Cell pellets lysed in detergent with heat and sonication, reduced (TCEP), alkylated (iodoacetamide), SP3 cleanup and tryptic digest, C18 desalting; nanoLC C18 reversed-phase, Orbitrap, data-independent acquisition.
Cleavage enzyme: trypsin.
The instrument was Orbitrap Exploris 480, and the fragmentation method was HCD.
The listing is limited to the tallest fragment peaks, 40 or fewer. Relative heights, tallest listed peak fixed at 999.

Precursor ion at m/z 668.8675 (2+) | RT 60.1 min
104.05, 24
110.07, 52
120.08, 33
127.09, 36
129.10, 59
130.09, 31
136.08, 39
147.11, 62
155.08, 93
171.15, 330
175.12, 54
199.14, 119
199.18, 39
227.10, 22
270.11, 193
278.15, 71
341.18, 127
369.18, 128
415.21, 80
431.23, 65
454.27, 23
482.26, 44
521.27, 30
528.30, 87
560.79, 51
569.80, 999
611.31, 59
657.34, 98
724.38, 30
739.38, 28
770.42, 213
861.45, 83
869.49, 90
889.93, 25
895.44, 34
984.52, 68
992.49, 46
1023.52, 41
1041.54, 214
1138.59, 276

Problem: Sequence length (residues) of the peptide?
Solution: 12 amino acid residues.

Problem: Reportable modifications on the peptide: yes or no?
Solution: None.

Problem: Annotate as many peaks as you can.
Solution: 104.05 Imm-M; 110.07 Imm-H; 127.09 internal-PG-CO; 129.10 y1-H2O; 130.09 y1-NH3; 147.11 y1; 155.08 internal-PG; 171.15 a2; 199.14 b2; 270.11 internal-PGD; 278.15 y2; 369.18 internal-VPGD; 415.21 y3; 482.26 internal-PGDVL; 521.27 y9(2+); 528.30 y4; 560.79 y10-H2O(2+); 569.80 y10(2+); 657.34 y5; 770.42 y6; 869.49 y7; 984.52 y8; 1023.52 y9-H2O; 1041.54 y9; 1138.59 y10

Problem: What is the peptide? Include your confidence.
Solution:
  VVPGDVLELHMK	0.99